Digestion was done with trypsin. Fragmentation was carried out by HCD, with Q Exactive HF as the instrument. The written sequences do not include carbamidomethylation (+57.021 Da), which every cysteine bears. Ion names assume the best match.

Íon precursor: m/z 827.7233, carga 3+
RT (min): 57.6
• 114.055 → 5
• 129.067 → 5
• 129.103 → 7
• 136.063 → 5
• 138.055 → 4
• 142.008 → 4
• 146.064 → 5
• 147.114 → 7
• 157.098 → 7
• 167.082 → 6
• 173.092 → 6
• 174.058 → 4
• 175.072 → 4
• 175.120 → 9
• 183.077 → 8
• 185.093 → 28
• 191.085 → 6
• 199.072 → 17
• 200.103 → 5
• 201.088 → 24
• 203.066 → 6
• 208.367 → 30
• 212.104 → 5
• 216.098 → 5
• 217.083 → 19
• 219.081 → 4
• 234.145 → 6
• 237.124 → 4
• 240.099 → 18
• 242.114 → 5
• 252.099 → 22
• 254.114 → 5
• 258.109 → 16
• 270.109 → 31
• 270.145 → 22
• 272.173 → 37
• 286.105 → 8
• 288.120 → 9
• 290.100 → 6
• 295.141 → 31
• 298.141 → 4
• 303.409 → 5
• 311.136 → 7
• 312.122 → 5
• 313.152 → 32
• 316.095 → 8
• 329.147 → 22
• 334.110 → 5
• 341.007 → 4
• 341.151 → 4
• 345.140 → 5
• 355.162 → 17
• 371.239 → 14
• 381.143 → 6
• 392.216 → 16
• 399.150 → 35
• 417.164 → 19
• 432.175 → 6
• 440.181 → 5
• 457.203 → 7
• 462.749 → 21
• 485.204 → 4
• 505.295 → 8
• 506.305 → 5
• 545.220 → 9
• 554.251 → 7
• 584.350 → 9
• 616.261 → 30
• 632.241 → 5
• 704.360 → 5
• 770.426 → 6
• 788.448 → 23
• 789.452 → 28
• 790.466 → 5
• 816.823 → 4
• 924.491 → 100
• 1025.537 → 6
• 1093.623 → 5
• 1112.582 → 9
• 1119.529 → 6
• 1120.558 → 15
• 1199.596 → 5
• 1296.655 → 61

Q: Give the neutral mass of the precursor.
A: First m/z − 1.00728, then × 3: 2480.148 Da.

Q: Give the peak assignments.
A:
114.055: b(1)
157.098: int PS-CO
167.082: int PS-H2O
173.092: a(2)
175.072: int SS
175.120: y(1)
183.077: b(2)-H2O
185.093: int PS
199.072: int SE-H2O
200.103: int QA
201.088: b(2)
212.104: int PGG
216.098: int SQ
217.083: int SE
240.099: int EQ-H2O
258.109: int EQ
270.109: b(3)-H2O
272.173: y(2)
288.120: b(3)
295.141: int QPS-H2O
311.136: int EQA-H2O
313.152: int QPS
329.147: int EQA
345.140: int SEQ
355.162: int EQP
371.239: y(3)
399.150: b(4)-H2O
417.164: b(4)
432.175: int SSEQ
457.203: int QAEQ
462.749: y(9) 2+
545.220: b(5)
584.350: y(5)
616.261: b(6)
704.360: y(14)-NH3 2+
770.426: y(7)
924.491: y(9)
1025.537: y(10)
1112.582: y(11)
1199.596: y(12)
1296.655: y(13)

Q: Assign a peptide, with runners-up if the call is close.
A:
1. [+42.0106]-ASSEQAEQPSQPSSTPGGENVVPR: 99%

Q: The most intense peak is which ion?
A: Ion y(9) is the peak at m/z 924.491: the last 9 residues (PGGENVVPR), charge 1+.

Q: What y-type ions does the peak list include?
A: y1, y2, y3, y5, y7, y9, y10, y11, y12 and y13.

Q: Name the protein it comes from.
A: Peroxisomal membrane protein PEX14 (PEX14, A0ABI8A219), residues 2 to 25.

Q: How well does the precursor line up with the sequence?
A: The expected m/z is 827.7211, making the error +2.6 ppm.